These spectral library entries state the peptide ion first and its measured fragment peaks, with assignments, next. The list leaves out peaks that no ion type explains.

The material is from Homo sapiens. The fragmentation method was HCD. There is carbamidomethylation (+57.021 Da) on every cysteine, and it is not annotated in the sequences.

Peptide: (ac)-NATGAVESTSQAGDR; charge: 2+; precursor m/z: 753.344
101.071 (0.116) imm(Q)
102.055 (0.273) imm(E)
129.066 (0.072) a1
145.097 (0.070) internal AT-CO
155.081 (0.066) internal AT-H2O
157.061 (0.520) b1
158.093 (0.060) y1-NH3
159.077 (0.067) internal TG
173.092 (0.048) internal AT
175.119 (0.489) y1
189.085 (0.053) internal ST
201.123 (0.117) internal VE-CO
212.103 (0.115) internal ATG-H2O
217.082 (0.063) internal ES
228.098 (0.440) b2
229.118 (0.087) internal VE
230.114 (0.178) internal ATG
301.151 (0.093) a3
311.135 (0.246) b3-H2O
329.145 (0.084) b3
347.168 (0.072) y3
368.156 (0.907) b4-H2O
386.166 (0.608) b4
418.203 (0.194) y4
457.203 (0.625) b5
546.264 (0.065) y5
556.274 (0.064) b6
633.293 (0.303) y6
734.337 (0.113) y7
821.378 (0.506) y8
950.415 (1.000) y9
1049.489 (0.573) y10
1120.523 (0.087) y11
1177.543 (0.414) y12
Posterior probability: 99%

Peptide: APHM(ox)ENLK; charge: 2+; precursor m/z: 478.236
110.071 (0.161) imm(H)
129.102 (0.166) y1-H2O
130.086 (0.118) y1-NH3
141.102 (0.121) a2
147.112 (0.188) y1
169.097 (0.082) b2
235.118 (0.041) internal PH
260.195 (0.031) y2
285.099 (0.044) internal HM(ox)
288.143 (0.031) b3-H2O
306.155 (0.033) b3
362.192 (0.928) y6-CH4SO 2+
374.236 (0.024) y3
394.191 (1.000) y6 2+
410.717 (0.165) y7-CH4SO 2+
442.718 (0.465) y7 2+
446.237 (0.177) parent-CH4SO 2+
503.283 (0.043) y4
528.187 (0.093) internal HM(ox)EN
586.317 (0.161) y5-CH4SO
650.316 (0.158) y5
696.277 (0.026) b6
723.377 (0.163) y6-CH4SO
787.373 (0.179) y6
809.348 (0.026) b7
Posterior probability: 99%

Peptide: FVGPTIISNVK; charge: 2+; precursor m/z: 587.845
120.081 (0.983) imm(F)
127.087 (0.108) internal GP-CO
129.103 (0.248) y1-H2O
130.087 (0.179) y1-NH3
147.113 (0.327) y1
155.082 (0.097) internal GP
171.113 (0.097) internal PT-CO
173.129 (0.043) internal IS-CO
181.097 (0.044) internal PT-H2O
183.113 (0.037) internal IS-H2O
187.145 (0.085) internal TI-CO
197.129 (0.085) internal TI-H2O
199.108 (0.059) internal PT
201.124 (0.075) internal IS
215.140 (0.065) internal TI
219.149 (1.000) a2
238.119 (0.072) internal GPT-H2O
246.182 (0.048) y2
247.145 (0.227) b2
256.129 (0.112) internal GPT
304.166 (0.068) b3
360.226 (0.058) y3
369.215 (0.056) internal GPTI
378.736 (0.065) y7-H2O 2+
436.267 (0.178) y8 2+
447.258 (0.241) y4
455.773 (0.066) y9-H2O 2+
464.779 (0.050) y9 2+
560.342 (0.373) y5
579.328 (0.041) parent-NH3 2+
673.425 (0.179) y6
774.475 (0.159) y7
871.525 (0.114) y8
928.547 (0.822) y9
Posterior probability: 99%

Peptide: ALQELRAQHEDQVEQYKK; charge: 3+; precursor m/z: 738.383
110.072 (0.299) imm(H)
129.103 (0.976) y1-H2O
130.087 (0.215) y1-NH3
136.076 (0.130) imm(Y)
147.113 (0.365) y1
157.134 (1.000) a2
185.129 (0.349) b2
200.103 (0.201) internal AQ
258.109 (0.135) internal QE
275.208 (0.278) y2
292.165 (0.280) internal YK
313.188 (0.099) b3
438.272 (0.177) y3
442.230 (0.105) b4
524.290 (0.304) b9 2+
549.303 (0.078) y4-NH3
566.327 (0.143) y4
588.811 (0.493) b10 2+
646.324 (0.561) b11 2+
652.318 (0.271) y10 2+
677.009 (0.364) y16 3+
695.372 (0.250) y5
710.352 (0.611) b12 2+
714.704 (0.222) y17 3+
732.379 (0.342) parent-H2O 3+
732.714 (0.649) parent-NH3 3+
751.874 (0.088) y12 2+
759.885 (0.285) b13 2+
760.387 (0.300) b13 2+ iso1
782.455 (0.087) b7
794.440 (0.202) y6
815.902 (0.078) b14-NH3 2+
824.409 (0.445) b14 2+
879.930 (0.088) b15-NH3 2+
886.460 (0.251) y14 2+
888.438 (0.635) b15 2+
905.482 (0.091) y7-NH3
910.511 (0.641) b8
922.499 (0.227) y7
941.970 (0.212) y15-H2O 2+
942.467 (0.285) y15-NH3 2+
950.977 (0.508) y15 2+
961.462 (0.089) b16-NH3 2+
969.970 (0.315) b16 2+
970.469 (0.414) b16 2+ iso1
1006.008 (0.142) y16-H2O 2+
1006.498 (0.400) y16-NH3 2+
1015.012 (0.804) y16 2+
1034.021 (0.221) b17 2+
1037.529 (0.411) y8
1047.575 (0.174) b9
1166.569 (0.284) y9
1303.618 (0.094) y10
Posterior probability: 99%